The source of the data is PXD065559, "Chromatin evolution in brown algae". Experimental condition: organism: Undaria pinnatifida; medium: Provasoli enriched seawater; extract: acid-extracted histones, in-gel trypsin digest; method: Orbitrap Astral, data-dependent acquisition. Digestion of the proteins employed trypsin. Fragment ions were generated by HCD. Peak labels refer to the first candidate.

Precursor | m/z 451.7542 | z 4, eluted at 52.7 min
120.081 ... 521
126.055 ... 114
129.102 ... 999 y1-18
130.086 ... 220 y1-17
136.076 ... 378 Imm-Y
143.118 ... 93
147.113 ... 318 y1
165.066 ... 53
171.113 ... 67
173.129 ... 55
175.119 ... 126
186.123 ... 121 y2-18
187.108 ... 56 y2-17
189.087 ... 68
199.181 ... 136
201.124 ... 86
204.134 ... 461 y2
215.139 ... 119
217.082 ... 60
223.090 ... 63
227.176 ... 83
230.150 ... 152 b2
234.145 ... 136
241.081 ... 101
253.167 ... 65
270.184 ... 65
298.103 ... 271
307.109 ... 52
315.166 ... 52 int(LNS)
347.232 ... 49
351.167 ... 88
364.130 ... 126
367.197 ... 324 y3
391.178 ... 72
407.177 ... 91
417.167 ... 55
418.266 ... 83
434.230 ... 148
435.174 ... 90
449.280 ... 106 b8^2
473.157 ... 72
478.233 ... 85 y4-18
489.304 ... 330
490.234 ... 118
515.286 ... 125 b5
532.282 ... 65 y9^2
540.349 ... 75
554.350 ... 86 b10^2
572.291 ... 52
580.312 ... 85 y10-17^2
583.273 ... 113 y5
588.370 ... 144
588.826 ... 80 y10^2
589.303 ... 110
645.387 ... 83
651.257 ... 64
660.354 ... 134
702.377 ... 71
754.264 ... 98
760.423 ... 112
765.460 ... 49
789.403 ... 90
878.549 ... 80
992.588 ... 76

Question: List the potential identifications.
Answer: TKLGDILRPLNSEYGK
Est. probability: 99%
Other candidates: none

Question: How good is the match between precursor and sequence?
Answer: With a calculated m/z of 451.7545, the error comes to -0.7 ppm.

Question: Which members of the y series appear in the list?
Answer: y1, y2, y3, y5, y9 and y10.

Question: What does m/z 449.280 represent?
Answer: The ion b8^2 accounts for m/z 449.280: the first 8 residues (TKLGDILR), charge 2+.